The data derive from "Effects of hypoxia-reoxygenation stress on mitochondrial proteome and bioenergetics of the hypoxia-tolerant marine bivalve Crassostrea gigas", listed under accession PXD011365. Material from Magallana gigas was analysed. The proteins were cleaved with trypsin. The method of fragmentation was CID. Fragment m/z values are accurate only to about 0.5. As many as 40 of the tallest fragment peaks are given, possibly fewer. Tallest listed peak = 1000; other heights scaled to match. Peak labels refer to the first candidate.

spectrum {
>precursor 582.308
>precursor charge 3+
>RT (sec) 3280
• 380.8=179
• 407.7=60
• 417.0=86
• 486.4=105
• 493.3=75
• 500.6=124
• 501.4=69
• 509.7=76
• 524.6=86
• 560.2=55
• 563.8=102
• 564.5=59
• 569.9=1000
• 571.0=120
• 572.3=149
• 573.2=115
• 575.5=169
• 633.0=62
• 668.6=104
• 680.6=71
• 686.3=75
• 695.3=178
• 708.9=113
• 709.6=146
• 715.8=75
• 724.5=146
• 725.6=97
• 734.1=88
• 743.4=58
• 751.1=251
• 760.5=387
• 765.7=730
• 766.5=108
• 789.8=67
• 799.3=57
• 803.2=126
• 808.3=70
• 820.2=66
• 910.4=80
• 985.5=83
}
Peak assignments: 760.5 [y(7)], 380.8 [y(7) 2+], 985.5 [b(10)], 680.6 [b(13) 2+ +PYN], 668.6 [b(7)-H2O], 500.6 [y(5) or b(5)]
Likeliest peptide: VESLASVGLEPYNAPAK
Certainty: 90%
Could also be: n/a
Theoretical neutral mass: 1743.9043 Da; Backbone bonds with an ion: 2 of 16; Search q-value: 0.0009; Order not shown by the fragments: V1-E10, P11-N13, A14-K17